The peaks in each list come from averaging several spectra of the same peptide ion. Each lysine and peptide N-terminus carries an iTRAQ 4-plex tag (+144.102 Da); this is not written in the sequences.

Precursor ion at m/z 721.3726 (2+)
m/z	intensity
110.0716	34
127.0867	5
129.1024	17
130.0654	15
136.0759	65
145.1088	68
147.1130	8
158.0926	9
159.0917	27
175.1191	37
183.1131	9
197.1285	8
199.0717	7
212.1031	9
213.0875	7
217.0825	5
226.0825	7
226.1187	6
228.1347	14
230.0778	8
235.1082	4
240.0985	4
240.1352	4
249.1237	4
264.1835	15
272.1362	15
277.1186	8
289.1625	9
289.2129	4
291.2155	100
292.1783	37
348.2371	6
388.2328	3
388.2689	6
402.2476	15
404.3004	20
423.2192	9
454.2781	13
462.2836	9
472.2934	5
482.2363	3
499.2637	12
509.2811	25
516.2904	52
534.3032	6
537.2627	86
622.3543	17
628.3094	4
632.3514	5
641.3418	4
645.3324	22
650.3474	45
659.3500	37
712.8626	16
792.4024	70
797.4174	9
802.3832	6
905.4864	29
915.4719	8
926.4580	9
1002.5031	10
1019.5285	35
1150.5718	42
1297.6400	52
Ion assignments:
mz,ion
175.12,y1
289.16,y2
402.25,y3
516.29,y4
645.33,y5
792.40,y6
905.49,y7
1019.53,y8
1150.57,y9
292.18,b1
423.22,b2
537.26,b3
650.35,b4
797.42,b5
926.46,b6
158.09,y1-NH3
272.14,y2-NH3
499.26,y4-NH3
628.31,y5-NH3
1002.50,y8-NH3
264.18,a1
622.35,a4
712.86,prec-NH3(2+)
228.13,internal NI
249.12,internal FE-CO
277.12,internal FE
145.11,whole tag
Call: FMNIFENINR, probability 99%
PTMs: only the fixed ones | Cleavages seen: 9 of 9 | Order not fixed by the main ion series: none

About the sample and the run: Taxon: Plasmodium falciparum. The data were collected using HCD fragmentation.